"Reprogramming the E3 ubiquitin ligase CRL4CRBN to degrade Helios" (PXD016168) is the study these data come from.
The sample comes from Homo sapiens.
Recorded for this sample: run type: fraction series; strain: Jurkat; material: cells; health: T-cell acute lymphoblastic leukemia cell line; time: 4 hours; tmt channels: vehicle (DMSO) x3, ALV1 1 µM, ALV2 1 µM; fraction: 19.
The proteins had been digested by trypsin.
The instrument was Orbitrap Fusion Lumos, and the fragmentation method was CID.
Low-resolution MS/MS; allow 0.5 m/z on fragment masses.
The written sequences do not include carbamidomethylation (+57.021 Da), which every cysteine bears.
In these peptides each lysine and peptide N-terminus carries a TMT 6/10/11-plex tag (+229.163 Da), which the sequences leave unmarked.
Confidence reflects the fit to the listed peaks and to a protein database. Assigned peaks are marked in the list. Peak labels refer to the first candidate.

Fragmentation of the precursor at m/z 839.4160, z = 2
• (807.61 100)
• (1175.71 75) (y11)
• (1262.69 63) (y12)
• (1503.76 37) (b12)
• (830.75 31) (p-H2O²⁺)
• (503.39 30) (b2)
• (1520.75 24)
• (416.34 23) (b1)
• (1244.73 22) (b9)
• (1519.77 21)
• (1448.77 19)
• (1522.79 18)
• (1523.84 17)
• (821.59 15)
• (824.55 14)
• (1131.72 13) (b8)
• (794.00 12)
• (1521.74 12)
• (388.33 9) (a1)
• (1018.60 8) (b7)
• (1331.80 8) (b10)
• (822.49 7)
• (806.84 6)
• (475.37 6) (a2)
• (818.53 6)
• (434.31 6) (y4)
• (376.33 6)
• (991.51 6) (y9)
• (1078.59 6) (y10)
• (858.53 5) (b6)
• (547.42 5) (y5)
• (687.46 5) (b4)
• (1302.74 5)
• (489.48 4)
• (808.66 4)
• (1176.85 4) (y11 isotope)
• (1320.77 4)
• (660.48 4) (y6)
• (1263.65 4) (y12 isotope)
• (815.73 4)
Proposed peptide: WSPSGNCLLSGDR
Chance of being right: 0.99
Close rivals: none found
Mods: only the fixed ones
Monoisotopic mass: 1676.8143 Da
Intensity explained: 56%
Bonds covered: 10 of 12
From protein: Intraflagellar transport protein 140 homolog (IFT140, Q96RY7)
Measured neutral mass: 1676.817 Da
Order taken from the database: G5-N6, G11-D12